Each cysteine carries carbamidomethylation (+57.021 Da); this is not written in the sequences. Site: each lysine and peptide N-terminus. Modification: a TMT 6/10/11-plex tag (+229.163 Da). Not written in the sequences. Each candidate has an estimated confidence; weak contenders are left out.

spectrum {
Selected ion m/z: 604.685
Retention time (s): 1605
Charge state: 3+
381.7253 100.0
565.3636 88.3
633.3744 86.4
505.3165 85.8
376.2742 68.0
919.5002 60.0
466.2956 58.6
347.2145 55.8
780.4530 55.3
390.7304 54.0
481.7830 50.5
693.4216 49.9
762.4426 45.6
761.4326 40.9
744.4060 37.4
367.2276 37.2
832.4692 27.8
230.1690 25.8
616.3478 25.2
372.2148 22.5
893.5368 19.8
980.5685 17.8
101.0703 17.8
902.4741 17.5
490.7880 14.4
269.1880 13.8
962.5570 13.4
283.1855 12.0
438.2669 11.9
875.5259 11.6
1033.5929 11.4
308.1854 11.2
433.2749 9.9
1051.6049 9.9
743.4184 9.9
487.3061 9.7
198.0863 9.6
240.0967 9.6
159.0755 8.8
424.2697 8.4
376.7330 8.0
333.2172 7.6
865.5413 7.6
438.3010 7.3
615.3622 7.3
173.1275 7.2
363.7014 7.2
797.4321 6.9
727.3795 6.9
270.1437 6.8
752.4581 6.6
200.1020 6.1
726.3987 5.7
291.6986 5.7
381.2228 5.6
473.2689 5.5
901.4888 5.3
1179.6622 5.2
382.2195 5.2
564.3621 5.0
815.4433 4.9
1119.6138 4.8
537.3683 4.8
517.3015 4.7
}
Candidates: {"HVVQSISAQQEK": "secure, 99%"}
Share of listed intensity explained: 92%; Order not fixed by the main ion series: none
Peak assignments: imm. Q 101.0703; internal-SA 159.0755; internal-AQ 200.1020; intact tag 230.1690; b3^2 283.1855; y3-H2O^2 308.1854; b4^2 347.2145; b1 367.2276; y4-H2O^2 372.2148; y1 376.2742; y4^2 381.2228; b5-H2O^2 381.7253; b5-NH3^2 382.2195; b5^2 390.7304; b6-H2O^2 438.2669; a2 438.3010; b2 466.2956; b7-H2O^2 481.7830; y2-H2O 487.3061; b7^2 490.7880; y2 505.3165; b8-H2O^2 517.3015; a3 537.3683; b3 565.3636; y3-H2O 615.3622; y3-NH3 616.3478; y3 633.3744; b4 693.4216; y4-H2O 743.4184; y4-NH3 744.4060; a5 752.4581; y4 761.4326; b5-H2O 762.4426; b5 780.4530; y5-NH3 815.4433; y5 832.4692; a6 865.5413; b6-H2O 875.5259; b6 893.5368; y6-H2O 901.4888; y6-NH3 902.4741; y6 919.5002; b7-H2O 962.5570; b7 980.5685; b8-H2O 1033.5929; b8 1051.6049; y8 1119.6138; b9 1179.6622

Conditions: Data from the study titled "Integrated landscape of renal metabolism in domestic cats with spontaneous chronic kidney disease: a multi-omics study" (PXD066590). The biological source of the sample is Felis catus. Sample conditions: material: kidney cortex. Digest: trypsin. MS instrument: Orbitrap Fusion Lumos.